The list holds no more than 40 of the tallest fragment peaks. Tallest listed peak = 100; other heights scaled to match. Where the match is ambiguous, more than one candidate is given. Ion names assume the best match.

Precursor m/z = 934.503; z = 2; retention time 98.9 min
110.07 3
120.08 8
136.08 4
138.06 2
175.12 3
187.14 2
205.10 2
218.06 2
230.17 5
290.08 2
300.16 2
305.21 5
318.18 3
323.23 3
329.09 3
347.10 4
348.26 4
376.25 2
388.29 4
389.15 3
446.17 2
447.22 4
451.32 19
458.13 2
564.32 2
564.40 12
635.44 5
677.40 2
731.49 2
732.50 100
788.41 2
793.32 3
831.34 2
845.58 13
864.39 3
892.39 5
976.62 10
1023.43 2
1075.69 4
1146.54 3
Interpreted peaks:
y1 +K[TMTpro]	451.32
y2 +L	564.40
y3 +A	635.44
y4 +P	732.50
y5 +I	845.58
y6 +M	976.62
y7 +V	1075.69
b2 +FG	205.10
b3 +L	318.18
b4 +E	447.22
b7 +GC[Carbamidomethyl]E	793.32
b8 +V	892.39
b9 +M	1023.43
a8	864.39
internal GC[Carbamidomethyl]	218.06
internal C[Carbamidomethyl]E	290.08
internal GLE	300.16
internal EGC[Carbamidomethyl]-H2O	329.09
internal EGC[Carbamidomethyl]	347.10
internal C[Carbamidomethyl]EV	389.15
internal GC[Carbamidomethyl]EV	446.17
F immonium	120.08
tag ion	305.21
Match: FGLEGC[Carbamidomethyl]EVMIPALK[TMTpro] (99%)
PTMs: carbamidomethylation on C6 and a TMTpro tag on K14; Formula: C78[13C]7H139N17[15N]2O23S2; Theoretical neutral mass: 1866.9908 Da; Intensity explained: 82%; Bonds covered: 10 of 13; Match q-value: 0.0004; Precursor neutral mass: 1866.991 Da

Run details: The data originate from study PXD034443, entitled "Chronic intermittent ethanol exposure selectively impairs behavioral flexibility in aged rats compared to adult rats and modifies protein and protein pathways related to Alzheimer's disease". The sample is from Rattus norvegicus. Experimental condition: material: hippocampus; time: young adult (8 weeks old at start); tmt mix: ethanol gavage and water gavage rats; fraction: 3. Proteins were cut into peptides with trypsin. Note that the instrument was Q Exactive HF.